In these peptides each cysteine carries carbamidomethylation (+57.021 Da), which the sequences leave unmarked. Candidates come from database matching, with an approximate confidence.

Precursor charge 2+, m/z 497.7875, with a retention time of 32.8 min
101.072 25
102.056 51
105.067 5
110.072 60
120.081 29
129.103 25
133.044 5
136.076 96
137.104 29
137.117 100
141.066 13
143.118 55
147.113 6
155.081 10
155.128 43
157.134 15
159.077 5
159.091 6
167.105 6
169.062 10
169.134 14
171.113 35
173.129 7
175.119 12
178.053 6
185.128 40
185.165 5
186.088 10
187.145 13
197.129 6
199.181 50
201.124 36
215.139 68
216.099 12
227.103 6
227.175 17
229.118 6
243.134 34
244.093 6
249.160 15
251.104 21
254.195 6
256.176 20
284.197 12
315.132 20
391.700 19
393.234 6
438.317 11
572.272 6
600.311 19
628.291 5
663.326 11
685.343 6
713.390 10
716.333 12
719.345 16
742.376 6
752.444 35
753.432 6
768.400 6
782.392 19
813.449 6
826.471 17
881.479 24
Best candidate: IEANEALVK[+8.0142] (confidence 0.99)
Calculated mass: 993.5586 Da | Precursor error: +1.8 ppm | Share of listed intensity explained: 29% | Bonds covered: 6 of 8 | Protein: ATP synthase F(1) complex subunit delta, mitochondrial (ATP5F1D, P30049)
Assigned peaks:
155.128	y1
254.195	y2
438.317	y4
752.444	y7
881.479	y8
243.134	b2
628.291	b6
137.117	y1-H2O
215.139	a2
102.056	E immonium

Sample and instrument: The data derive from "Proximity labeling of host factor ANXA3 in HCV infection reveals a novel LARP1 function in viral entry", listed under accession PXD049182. SILAC-labeled Huh7.5 cells, biotin labeling, streptavidin pull-down of mixed light/heavy lysates, SDS-PAGE and in-gel trypsin digestion; nanoAcquity C18 60 min gradient, Q Exactive DDA top15 HCD. The sample: organism: Homo sapiens; hepatitis C virus; strain: Huh7.5; material: cell lysate streptavidin pull-down; extract: biotinylated proteins, streptavidin enrichment, in-gel trypsin digest. Enzyme used for proteolysis: trypsin. Instrument used: Q Exactive. Fragmentation used: HCD.